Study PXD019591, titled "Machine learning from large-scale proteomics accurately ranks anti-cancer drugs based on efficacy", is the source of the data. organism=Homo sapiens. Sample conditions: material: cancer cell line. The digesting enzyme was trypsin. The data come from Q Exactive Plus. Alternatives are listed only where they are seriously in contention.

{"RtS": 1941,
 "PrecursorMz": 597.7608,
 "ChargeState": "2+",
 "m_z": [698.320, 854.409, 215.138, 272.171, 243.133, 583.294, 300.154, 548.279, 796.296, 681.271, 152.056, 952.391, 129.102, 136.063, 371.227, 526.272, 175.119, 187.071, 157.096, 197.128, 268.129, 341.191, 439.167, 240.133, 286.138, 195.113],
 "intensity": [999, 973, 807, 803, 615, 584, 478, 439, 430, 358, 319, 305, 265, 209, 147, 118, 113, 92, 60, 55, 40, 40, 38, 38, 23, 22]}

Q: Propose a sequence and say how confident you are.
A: LEGVDGGQS(+79.97)PR
Confidence: firm, 99%

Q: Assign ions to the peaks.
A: 129.102 (internal-GV-CO) | 157.096 (internal-GV) | 175.119 (y1) | 187.071 (internal-EG) | 215.138 (a2) | 243.133 (b2) | 268.129 (internal-EGV-H2O) | 272.171 (y2) | 286.138 (internal-EGV) | 300.154 (b3) | 341.191 (y3-H3PO4) | 439.167 (y3) | 526.272 (y5-H3PO4) | 583.294 (y6-H3PO4) | 681.271 (y6) | 698.320 (y7-H3PO4) | 796.296 (y7) | 854.409 (y9-H3PO4) | 952.391 (y9)

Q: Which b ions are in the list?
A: b2 and b3.

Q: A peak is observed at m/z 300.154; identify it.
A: The ion b3 gives the peak at m/z 300.154; it corresponds to the first 3 residues (LEG), charge 1+.